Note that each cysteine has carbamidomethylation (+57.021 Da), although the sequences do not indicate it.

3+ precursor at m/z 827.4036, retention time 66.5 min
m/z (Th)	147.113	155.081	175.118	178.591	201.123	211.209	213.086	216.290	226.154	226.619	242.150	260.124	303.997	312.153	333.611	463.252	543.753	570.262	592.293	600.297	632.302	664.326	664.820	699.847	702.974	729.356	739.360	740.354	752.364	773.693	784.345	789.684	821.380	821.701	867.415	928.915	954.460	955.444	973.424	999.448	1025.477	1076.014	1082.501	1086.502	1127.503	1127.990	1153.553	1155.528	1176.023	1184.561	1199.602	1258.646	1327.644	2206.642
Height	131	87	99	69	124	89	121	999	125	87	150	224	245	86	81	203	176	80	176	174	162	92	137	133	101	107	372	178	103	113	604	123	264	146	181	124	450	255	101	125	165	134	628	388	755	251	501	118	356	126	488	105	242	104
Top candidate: LSELDDRADALQAGASQFESSAAK
Estimated confidence: near certain
Molecular formula: C103H166N30O41
Monoisotopic mass: 2479.1827 Da
Precursor mass error: +2.5 ppm
Intensity explained: 44%
Backbone bonds with an ion: 13 of 23
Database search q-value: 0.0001
From protein: Vesicle-associated membrane protein 1 (VAMP1, Q0V7N0)
Precursor neutral mass: 2479.189 Da
Annotated peaks: 147.11 -> y1, 463.25 -> y5, 592.29 -> y6, 739.36 -> y7, 867.42 -> y8, 954.46 -> y9, 1025.48 -> y10, 1082.50 -> y11, 1153.55 -> y12, 1076.01 -> y21^2+, 201.12 -> b2, 1086.50 -> b10, 543.75 -> b10^2+, 1199.60 -> b11, 600.30 -> b11^2+, 1327.64 -> b12, 664.33 -> b12^2+, 699.85 -> b13^2+, 632.30 -> y13-18^2+, 312.15 -> b3-18, 242.15 -> internal-LQ

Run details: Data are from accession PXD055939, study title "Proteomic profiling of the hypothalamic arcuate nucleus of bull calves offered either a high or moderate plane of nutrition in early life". The material is from Bos taurus. Proteolysis: trypsin. Tandem mass spectra were obtained on Q Exactive HF by means of HCD fragmentation.